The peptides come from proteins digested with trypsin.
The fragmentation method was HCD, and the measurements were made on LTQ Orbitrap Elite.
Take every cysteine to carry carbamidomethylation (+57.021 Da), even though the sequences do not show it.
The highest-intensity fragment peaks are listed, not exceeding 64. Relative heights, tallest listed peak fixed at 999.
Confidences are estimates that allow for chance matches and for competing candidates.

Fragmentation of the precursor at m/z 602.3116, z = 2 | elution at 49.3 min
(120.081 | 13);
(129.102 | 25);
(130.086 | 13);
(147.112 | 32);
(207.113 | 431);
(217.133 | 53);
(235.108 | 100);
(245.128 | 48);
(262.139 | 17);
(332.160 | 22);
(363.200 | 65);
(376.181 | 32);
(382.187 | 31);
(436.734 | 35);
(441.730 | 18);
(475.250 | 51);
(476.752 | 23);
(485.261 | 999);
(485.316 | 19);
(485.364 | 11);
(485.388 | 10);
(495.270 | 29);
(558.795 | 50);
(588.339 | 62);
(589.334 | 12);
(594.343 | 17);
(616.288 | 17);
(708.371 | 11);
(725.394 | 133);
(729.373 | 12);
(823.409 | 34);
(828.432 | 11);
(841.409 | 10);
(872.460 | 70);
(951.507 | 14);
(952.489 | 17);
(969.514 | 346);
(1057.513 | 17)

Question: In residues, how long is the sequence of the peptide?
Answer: Peptide length = 10 residues.

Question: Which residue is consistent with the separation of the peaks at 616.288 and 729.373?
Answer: For a gap of 113.085, the match is leucine or isoleucine (L/I), with residue mass 113.084.

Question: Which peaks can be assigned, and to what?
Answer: imm(F) at 120.08 | y_1-H2O at 129.10 | y_1-NH3 at 130.09 | y_1 at 147.11 | a_2 at 207.11 | int. FP-CO at 217.13 | b_2 at 235.11 | int. FP at 245.13 | y_2 at 262.14 | b_3 at 332.16 | y_6 2+ at 363.20 | y_3 at 376.18 | int. PFH at 382.19 | y_7 2+ at 436.73 | y_4 at 475.25 | y_8-NH3 2+ at 476.75 | y_8 2+ at 485.26 | int. PFHI at 495.27 | y_9 2+ at 558.80 | y_5 at 588.34 | int. PFHIV at 594.34 | b_5 at 616.29 | y_6-NH3 at 708.37 | y_6 at 725.39 | b_6 at 729.37 | b_7 at 828.43 | y_7 at 872.46 | y_8-H2O at 951.51 | y_8-NH3 at 952.49 | y_8 at 969.51 | b_9 at 1057.51

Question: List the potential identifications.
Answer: SFPFHIVNDK
Chance of being right: 99%

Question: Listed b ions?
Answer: b2, b3, b5, b6, b7 and b9.

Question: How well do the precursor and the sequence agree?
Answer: The mass error is +0.2 ppm, as the calculated m/z is 602.3115.

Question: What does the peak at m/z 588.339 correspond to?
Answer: Identity of m/z 588.339: y_5 - the last 5 residues (IVNDK), charge 1+.